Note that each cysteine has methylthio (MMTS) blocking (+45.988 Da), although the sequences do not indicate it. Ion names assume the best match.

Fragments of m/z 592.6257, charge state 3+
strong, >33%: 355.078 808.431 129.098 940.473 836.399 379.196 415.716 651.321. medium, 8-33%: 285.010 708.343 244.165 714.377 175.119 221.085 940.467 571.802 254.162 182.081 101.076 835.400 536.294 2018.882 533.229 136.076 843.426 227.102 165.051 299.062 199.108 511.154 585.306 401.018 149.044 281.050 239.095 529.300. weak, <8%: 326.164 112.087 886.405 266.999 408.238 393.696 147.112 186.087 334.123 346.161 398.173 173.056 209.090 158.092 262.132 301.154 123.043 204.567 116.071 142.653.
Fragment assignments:
147.112: y1
244.165: y2
529.300: y5
714.377: y7
843.426: y8
940.473: y9
254.162: b2
408.238: b4
536.294: b5
651.321: b6
326.164: b6(2+)
708.343: b7
836.399: b8
346.161: b7-NH3(2+)
112.087: R-NH3 immonium
Peptide candidates:
* RPPGQDGQPEGQGVEPK (firm, 99%)
Mass error: -2.6 ppm
Explained intensity: 30%
Backbone bonds with an ion: 11 of 16
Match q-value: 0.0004
Source protein: Y-box-binding protein 2-B-like isoform X1 (ybx2-a, A0AAD8CPE4)
Measured neutral mass: 1774.855 Da

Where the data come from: organism=Acipenser baerii. Comparative proteomic study of eggs and ovarian fluid collected from the same five hormonally stimulated Siberian sturgeon females in the spawning season. The aim was to characterise the protein composition of both materials and identify differentially abundant proteins and their functions. The sample was digested using trypsin. Which instrument? Orbitrap Exploris 480.